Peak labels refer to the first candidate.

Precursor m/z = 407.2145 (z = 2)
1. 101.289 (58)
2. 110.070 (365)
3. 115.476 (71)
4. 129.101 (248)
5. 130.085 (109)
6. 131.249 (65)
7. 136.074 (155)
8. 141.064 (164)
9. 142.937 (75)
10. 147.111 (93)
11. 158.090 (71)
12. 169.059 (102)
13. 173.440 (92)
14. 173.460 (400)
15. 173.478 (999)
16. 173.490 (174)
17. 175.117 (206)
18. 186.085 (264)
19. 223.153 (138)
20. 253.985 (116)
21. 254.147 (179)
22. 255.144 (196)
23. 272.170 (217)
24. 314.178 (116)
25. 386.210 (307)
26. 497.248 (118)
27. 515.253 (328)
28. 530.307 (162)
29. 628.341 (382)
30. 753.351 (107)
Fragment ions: 175.117 [y1], 272.170 [y2], 386.210 [y3], 515.253 [y4], 628.341 [y5], 186.085 [b2], 255.144 [y2-NH3], 169.059 [b2-NH3], 158.090 [a2]
Sequences that fit: {"ANIENPR": "high"}
Modifications: none | Chemical formula: C33H56N12O12 | Error: +0.5 ppm | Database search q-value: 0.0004 | Measured neutral mass: 812.414 Da | Residues the ladder does not order: A1-N2

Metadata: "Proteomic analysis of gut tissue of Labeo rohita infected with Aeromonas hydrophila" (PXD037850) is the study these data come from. The material is from Labeo rohita. Experimental condition: material: intestine tissue; treatment: vehicle (PBS injection); time: 48 hours post infection. Proteolysis was carried out with trypsin. The spectra come from Orbitrap Fusion, and fragmentation was by HCD.